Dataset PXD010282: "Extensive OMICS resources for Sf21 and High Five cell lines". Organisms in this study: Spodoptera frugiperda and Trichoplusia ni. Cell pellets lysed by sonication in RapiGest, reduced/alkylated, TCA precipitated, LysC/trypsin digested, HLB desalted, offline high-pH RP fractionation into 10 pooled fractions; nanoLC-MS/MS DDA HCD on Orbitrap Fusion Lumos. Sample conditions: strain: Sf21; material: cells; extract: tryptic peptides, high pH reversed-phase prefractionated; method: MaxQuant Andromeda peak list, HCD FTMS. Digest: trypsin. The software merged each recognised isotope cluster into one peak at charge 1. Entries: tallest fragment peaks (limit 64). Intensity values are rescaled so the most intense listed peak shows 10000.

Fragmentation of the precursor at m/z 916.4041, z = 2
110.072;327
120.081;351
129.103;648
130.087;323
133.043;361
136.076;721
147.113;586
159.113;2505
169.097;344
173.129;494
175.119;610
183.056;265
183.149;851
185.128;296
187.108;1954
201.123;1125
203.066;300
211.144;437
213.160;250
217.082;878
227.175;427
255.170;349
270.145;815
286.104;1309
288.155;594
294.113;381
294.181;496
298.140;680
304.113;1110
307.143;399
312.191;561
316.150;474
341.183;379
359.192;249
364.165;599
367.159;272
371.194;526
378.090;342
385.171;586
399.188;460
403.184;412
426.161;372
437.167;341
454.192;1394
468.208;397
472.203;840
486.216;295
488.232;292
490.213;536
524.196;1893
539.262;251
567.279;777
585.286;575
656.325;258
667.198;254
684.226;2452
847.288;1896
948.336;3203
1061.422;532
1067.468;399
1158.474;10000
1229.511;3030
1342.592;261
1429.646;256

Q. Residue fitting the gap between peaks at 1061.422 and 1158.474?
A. They sit 97.052 apart, and that matches proline (P) (residue mass 97.053).

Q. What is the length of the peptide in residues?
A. The peptide is 16 residues long.

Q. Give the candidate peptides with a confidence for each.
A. SVTDSLAPITYC[Carbamidomethyl]C[Carbamidomethyl]GC[Carbamidomethyl]K (prob. 99%)

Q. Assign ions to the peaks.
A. y1-H2O at 129.10; y1-NH3 at 130.09; immonium C(cam) at 133.04; immonium Y at 136.08; y1 at 147.11; a2 at 159.11; b2-H2O at 169.10; int VT-CO at 173.13; int PI-CO at 183.15; int LA at 185.13; b2 at 187.11; int VT at 201.12; int DS at 203.07; int PI at 211.14; int TD at 217.08; b3-H2O at 270.15; int TDS-H2O at 286.10; b3 at 288.16; int PIT-H2O at 294.18; int VTD-H2O at 298.14; int TDS at 304.11; y2 at 307.14; int PIT at 312.19; int VTD at 316.15; y3 at 364.17; int C[Carbamidomethyl]C[Carbamidomethyl]G at 378.09; b4-H2O at 385.17; b4 at 403.18; b5-H2O at 472.20; b5 at 490.21; y4 at 524.20; b6-H2O at 585.29; b7-H2O at 656.33; y5-NH3 at 667.20; y5 at 684.23; y6 at 847.29; y7 at 948.34; y8 at 1061.42; y9 at 1158.47; y10 at 1229.51; y11 at 1342.59